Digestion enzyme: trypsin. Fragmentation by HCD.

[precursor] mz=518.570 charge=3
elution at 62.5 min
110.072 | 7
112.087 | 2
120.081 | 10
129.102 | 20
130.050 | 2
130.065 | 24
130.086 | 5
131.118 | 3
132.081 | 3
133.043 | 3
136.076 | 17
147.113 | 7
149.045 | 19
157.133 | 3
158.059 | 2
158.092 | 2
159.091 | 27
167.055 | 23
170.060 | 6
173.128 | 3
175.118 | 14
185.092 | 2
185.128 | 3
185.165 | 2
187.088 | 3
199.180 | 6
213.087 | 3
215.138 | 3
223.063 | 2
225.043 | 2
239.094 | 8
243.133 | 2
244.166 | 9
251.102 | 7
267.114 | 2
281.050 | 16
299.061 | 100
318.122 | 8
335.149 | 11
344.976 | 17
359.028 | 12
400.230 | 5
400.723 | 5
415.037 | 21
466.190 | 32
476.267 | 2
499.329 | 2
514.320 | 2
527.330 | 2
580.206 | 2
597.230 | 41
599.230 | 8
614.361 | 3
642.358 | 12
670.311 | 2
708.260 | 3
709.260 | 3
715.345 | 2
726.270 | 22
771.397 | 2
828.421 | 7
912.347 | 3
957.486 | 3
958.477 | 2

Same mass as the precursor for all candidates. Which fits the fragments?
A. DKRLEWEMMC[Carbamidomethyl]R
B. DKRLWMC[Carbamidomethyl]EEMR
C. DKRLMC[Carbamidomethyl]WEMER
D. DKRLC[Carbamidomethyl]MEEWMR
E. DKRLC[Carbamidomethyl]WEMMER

A; DKRLEWEMMC[Carbamidomethyl]R. b and y ions matched to peaks: 9 for A, 2 for B, 2 for C, 2 for D and 2 for E.

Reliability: 90%
Fragment ions: 175.12 (y1), 335.15 (y2), 466.19 (y3), 597.23 (y4), 726.27 (y5), 912.35 (y6), 400.23 (b3), 642.36 (b5), 957.49 (b7), 158.09 (y1-NH3), 318.12 (y2-NH3), 580.21 (y4-NH3), 708.26 (y5-H2O), 614.36 (a5), 527.33 (internal KRLE), 112.09 (R-NH3 immonium), 133.04 (C(cam) immonium), 159.09 (W immonium)